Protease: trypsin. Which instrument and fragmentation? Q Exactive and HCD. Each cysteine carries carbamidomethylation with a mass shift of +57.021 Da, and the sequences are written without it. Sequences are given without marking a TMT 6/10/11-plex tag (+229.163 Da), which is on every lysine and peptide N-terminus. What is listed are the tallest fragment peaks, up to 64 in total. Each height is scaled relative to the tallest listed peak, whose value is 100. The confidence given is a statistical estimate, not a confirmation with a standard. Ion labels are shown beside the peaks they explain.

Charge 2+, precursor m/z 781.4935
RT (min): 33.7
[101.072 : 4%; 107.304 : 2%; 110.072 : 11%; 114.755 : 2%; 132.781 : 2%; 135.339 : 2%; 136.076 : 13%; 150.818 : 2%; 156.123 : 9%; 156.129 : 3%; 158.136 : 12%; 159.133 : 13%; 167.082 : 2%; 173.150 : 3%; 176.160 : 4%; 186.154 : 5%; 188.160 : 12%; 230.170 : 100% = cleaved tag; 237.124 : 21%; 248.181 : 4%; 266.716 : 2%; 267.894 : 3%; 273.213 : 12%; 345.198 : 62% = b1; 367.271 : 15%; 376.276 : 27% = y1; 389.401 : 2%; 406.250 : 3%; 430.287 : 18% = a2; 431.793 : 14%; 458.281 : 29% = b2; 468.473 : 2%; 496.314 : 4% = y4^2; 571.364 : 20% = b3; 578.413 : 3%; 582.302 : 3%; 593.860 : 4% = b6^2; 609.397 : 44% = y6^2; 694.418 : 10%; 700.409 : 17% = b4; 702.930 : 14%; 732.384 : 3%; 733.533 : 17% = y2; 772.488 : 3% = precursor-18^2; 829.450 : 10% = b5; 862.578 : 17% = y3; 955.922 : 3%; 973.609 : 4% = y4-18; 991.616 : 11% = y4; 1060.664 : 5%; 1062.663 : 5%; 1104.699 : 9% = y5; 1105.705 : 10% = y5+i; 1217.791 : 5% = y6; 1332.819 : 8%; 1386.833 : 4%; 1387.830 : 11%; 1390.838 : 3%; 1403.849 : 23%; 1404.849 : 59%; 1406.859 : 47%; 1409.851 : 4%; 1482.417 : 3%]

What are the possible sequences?
DLLEEKK
P(correct): 0.99

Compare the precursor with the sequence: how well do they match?
The m/z calculates to 781.4920, so the error is +1.9 ppm.

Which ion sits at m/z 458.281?
m/z 458.281 is b2: the first 2 residues (DL), charge 1+.